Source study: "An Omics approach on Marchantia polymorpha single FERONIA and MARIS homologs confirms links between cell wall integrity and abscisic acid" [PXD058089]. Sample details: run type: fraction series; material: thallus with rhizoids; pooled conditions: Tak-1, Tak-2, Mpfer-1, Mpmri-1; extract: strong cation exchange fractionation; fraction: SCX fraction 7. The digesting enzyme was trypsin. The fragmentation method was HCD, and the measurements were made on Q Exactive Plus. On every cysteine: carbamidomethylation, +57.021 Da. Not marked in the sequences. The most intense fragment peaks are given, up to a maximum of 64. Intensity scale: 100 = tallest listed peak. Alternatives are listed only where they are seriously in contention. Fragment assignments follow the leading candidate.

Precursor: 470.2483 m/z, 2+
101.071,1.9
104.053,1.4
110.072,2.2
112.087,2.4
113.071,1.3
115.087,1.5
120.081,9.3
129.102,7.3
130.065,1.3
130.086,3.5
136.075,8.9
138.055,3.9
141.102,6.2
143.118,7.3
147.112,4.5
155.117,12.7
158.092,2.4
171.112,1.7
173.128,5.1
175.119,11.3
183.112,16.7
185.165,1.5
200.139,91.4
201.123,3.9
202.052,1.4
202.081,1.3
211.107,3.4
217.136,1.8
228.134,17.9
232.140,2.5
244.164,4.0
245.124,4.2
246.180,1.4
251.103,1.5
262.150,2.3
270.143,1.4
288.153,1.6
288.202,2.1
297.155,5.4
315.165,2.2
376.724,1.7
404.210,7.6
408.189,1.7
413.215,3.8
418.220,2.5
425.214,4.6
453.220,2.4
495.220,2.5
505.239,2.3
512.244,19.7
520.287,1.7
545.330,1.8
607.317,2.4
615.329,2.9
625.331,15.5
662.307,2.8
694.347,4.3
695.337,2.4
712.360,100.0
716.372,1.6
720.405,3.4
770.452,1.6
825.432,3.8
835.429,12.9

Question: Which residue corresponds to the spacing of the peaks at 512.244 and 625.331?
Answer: The difference is 113.087, which corresponds to leucine or isoleucine (L/I), residue mass 113.084.

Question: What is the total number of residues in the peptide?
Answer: It contains 8 residues.

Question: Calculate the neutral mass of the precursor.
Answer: In daltons, 938.482, from (m/z − 1.00728) × 2.

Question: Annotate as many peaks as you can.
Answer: 175.119 y(1), 262.150 y(2), 425.214 y(3), 512.244 y(4), 625.331 y(5), 712.360 y(6), 228.134 b(2), 315.165 b(3), 158.092 y(1)-NH3, 245.124 y(2)-NH3, 408.189 y(3)-NH3, 495.220 y(4)-NH3, 607.317 y(5)-H2O, 694.347 y(6)-H2O, 695.337 y(6)-NH3, 211.107 b(2)-NH3, 297.155 b(3)-H2O, 200.139 a(2), 173.128 int(IS-CO), 183.112 int(IS-H2O), 201.123 int(IS), 251.103 int(SY), 270.143 int(SIS-H2O), 288.153 int(SIS), 112.087 imm(R-NH3), 136.075 imm(Y)

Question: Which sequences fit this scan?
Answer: NISISYSR (prob. 0.99)

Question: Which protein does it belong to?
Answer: PCI domain-containing protein (AXG93_4170s1120, A0A176VMY3), residues 782 to 789.

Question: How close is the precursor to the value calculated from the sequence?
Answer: Expected m/z 470.2483; deviation -0.1 ppm.

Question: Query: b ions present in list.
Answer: b2 and b3.

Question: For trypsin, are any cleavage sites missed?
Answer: Zero missed sites.